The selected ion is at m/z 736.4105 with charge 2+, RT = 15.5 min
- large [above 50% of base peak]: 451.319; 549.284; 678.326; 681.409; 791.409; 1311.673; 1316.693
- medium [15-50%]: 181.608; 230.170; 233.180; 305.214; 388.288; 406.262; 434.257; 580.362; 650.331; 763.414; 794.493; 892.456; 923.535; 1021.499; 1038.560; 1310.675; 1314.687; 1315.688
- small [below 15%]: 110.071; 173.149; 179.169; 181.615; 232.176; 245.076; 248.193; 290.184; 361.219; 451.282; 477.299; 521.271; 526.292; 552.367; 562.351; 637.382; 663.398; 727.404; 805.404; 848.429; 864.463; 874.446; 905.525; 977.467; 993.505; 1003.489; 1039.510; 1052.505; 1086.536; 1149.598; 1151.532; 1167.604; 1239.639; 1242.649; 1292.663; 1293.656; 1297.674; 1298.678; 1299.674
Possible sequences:
1) (tmtpro)-EDEITEK(tmtpro) (very strong)
Modifications: a TMTpro tag on the N-terminus and a TMTpro tag on K7
Chemical formula: C51[13C]14H108N10[15N]4O23
Calculated mass: 1470.8063 Da
Precursor error: +0.1 ppm
Bond coverage: 6 of 6
Protein: Nucleolar protein 58 (NOP58, Q9Y2X3)
Measured neutral mass: 1470.806 Da
Explained peaks: y1+ = 451.319; y2+ = 580.362; y3+ = 681.409; y4+ = 794.493; y5+ = 923.535; y6+ = 1038.560; b1+ = 434.257; b2+ = 549.284; b3+ = 678.326; b4+ = 791.409; b5+ = 892.456; b6+ = 1021.499; y2-H2O+ = 562.351; y3-H2O+ = 663.398; y5-H2O+ = 905.525; b5-H2O+ = 874.446; b6-H2O+ = 1003.489; a1+ = 406.262; a3+ = 650.331; a4+ = 763.414; a5+ = 864.463; a6+ = 993.505; prec-H2O++ = 727.404; int DE = 245.076; whole tag = 305.214

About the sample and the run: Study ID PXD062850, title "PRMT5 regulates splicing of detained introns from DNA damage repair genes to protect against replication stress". Origin (species): Homo sapiens. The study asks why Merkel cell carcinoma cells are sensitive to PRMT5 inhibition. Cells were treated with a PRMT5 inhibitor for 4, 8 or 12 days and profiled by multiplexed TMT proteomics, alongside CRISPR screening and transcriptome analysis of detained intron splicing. Proteins were cut into peptides with trypsin. Acquired on Orbitrap Eclipse with HCD.